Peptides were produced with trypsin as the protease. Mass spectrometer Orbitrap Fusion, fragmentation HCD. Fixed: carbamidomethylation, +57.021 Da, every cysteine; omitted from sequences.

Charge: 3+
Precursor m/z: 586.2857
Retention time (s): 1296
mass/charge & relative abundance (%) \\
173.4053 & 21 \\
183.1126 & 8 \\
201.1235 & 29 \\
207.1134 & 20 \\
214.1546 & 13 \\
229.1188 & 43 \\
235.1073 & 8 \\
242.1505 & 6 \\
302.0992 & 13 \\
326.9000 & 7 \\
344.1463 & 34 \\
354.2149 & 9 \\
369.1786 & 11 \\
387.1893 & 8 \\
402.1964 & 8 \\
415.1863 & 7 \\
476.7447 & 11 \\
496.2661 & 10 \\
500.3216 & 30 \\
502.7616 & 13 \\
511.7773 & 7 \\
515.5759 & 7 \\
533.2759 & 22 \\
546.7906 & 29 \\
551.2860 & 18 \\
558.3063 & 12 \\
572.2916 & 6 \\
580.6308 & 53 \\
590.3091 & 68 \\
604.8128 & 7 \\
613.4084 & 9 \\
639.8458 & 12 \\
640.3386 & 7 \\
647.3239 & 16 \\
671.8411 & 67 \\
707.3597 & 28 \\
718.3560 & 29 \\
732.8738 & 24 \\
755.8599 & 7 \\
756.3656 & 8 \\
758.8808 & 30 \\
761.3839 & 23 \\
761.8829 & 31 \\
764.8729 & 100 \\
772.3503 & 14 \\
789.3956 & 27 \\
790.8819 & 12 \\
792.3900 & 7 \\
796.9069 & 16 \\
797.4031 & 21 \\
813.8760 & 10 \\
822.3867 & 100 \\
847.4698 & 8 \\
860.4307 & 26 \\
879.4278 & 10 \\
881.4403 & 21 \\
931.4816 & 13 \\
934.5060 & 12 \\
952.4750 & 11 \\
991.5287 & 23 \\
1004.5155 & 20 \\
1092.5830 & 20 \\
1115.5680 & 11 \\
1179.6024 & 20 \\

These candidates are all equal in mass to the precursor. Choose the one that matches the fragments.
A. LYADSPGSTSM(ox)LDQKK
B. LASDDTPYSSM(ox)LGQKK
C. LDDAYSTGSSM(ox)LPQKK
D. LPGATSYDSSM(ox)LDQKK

Which one? C, LDDAYSTGSSM(ox)LPQKK. b and y ion matches: 1 for A, 2 for B, 17 for C and 3 for D.

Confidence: very strong
Ions assigned:
500.3216,y4
613.4084,y5
847.4698,y7
934.5060,y8
991.5287,y9
496.2661,y9++
1092.5830,y10
546.7906,y10++
1179.6024,y11
590.3091,y11++
671.8411,y12++
707.3597,y13++
764.8729,y14++
822.3867,y15++
229.1188,b2
344.1463,b3
415.1863,b4
242.1505,y4-NH3++
558.3063,y11-CH4SO++
639.8458,y12-CH4SO++
732.8738,y14-CH4SO++
755.8599,y14-H2O++
756.3656,y14-NH3++
813.8760,y15-NH3++
201.1235,a2
387.1893,a4
207.1134,int(AY-CO)
235.1073,int(AY)
302.0992,int(DDA)
354.2149,int(PQK)